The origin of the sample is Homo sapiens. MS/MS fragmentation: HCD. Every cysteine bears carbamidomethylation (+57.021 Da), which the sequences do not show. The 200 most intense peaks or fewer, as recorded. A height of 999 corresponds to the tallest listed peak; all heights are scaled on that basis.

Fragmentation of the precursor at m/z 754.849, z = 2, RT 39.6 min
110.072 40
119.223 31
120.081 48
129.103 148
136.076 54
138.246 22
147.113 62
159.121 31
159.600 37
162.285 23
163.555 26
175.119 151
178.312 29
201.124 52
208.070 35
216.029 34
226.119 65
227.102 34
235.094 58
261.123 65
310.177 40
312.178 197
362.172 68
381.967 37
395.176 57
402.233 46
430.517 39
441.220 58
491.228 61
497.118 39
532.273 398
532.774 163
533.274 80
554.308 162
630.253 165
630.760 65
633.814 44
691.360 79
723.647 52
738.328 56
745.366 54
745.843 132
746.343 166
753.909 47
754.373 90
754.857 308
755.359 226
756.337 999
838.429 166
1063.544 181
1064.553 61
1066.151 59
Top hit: ENSDPQFHLEHR
Match probability: 99%
Theoretical neutral mass: 1507.6804 Da
Intensity explained: 39%
Protein match: Guanylate cyclase soluble subunit beta-1 (GUCY1B1, Q02153)
Taxon: Homo sapiens
Fragment assignments: imm H at 110.07, imm F at 120.08, y1 at 175.12, int. PQ at 226.12, y2 at 312.18, y3 at 441.22, y8^2 at 532.27, y8^2 isotope at 532.77, y8^2 2nd isotope at 533.27, y4 at 554.31, y5 at 691.36, parent-H2O^2 at 745.84, parent-NH3^2 at 746.34, y6 at 838.43, y8 at 1063.54, y8 isotope at 1064.55